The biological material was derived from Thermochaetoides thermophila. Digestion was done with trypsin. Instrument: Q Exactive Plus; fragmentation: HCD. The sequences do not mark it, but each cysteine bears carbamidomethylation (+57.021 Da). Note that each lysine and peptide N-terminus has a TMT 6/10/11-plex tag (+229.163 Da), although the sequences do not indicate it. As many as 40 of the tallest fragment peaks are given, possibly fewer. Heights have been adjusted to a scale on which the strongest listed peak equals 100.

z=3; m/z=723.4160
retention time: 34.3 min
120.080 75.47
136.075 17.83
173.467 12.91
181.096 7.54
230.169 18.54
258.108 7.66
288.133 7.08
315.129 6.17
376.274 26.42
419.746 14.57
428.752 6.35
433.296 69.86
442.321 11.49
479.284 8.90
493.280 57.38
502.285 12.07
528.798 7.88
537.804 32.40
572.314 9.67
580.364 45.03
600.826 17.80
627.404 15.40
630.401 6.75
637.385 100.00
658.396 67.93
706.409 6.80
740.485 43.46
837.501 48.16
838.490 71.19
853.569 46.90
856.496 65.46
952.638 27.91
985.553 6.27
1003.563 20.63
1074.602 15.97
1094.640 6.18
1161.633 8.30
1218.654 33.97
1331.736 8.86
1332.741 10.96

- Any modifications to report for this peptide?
  Affirmative: deamidation on Q4.

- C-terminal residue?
  Lysine (K)

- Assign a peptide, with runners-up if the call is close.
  {"LVSQ[Deamidated]PTFASGLLSGFGK": 0.98}

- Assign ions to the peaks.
  376.274	y1
433.296	y2
580.364	y3
637.385	y4
837.501	y6
1094.640	y9
442.321	b2
658.396	b4
856.496	b6
1003.563	b7
1074.602	b8
1161.633	b9
1218.654	b10
1331.736	b11
706.409	y5-18
838.490	b6-18
985.553	b7-18
630.401	a4
120.080	F immonium
230.169	cleaved tag
1332.741	b11 isotope

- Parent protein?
  Putative mitochondrial phosphate carrier protein (CTHT_0005820, G0RY88, Chaetomium thermophilum), residues 141 to 157.

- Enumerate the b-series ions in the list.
  b2, b4, b6, b7, b8, b9, b10 and b11.

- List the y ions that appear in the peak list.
  y1, y2, y3, y4, y6 and y9.